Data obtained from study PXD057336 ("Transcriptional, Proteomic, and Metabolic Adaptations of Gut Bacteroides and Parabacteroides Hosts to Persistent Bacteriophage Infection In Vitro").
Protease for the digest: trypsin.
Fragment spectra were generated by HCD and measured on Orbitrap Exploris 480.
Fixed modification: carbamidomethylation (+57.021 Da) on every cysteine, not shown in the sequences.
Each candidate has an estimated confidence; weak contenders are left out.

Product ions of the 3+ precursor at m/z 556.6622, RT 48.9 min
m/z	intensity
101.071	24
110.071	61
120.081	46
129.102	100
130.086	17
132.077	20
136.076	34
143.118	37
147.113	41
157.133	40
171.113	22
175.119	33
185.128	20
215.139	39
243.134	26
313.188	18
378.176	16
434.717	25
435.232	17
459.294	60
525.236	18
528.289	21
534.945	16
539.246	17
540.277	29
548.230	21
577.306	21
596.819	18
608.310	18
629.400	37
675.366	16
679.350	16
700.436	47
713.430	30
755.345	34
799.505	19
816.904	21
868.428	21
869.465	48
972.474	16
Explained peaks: 101.07 [Q immonium]; 129.10 [y1-H2O+]; 130.09 [y1-NH3+]; 147.11 [y1+]; 215.14 [a2+]; 243.13 [b2+]; 313.19 [internal-PSK]; 459.29 [y4+]; 629.40 [y6+]; 700.44 [y7+]; 713.43 [y14++]; 799.51 [y8+]; 869.47 [b8+]
Ranked matches: {"LEGVKDVQVAGIPSKK": "fairly confident, 90%"}
Monoisotopic mass: 1666.9618 Da | Explained intensity: 43% | Bond coverage: 6 of 15 | Neutral mass: 1666.965 Da | Order not shown by the fragments: L1-E2, G3-Q8, G11-I12, P13-K15